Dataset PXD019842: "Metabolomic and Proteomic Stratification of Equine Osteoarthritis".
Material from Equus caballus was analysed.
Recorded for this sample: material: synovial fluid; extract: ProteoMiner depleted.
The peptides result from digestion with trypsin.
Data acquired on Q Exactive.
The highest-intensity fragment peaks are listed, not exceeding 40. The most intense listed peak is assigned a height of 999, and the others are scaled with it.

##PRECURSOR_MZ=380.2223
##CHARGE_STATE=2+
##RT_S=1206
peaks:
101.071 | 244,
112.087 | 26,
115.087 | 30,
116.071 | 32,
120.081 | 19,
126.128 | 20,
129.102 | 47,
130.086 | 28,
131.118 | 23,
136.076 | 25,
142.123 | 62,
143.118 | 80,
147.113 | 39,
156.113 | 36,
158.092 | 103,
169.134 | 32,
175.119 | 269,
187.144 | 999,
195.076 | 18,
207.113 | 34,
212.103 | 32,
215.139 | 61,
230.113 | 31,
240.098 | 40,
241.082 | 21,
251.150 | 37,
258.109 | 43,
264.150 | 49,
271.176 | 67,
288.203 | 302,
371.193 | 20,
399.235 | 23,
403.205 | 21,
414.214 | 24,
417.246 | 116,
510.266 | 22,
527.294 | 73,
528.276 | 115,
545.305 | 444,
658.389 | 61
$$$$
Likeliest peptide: TLPSSVR
Confidence in the match: 0.40
Alternatives: TLPSVSR, probability 0.15
More than one sequence is compatible with the scan.
Precursor neutral mass: 758.430 Da
Peak identities for the first candidate: Imm-R-NH3 (112.087), y1-NH3 (158.092), y1 (175.119), a2 (187.144), b2 (215.139), y5-H2O++ (264.150), internal PSSV (371.193), y5-H2O (527.294), y5-NH3 (528.276), y5 (545.305), y6 (658.389)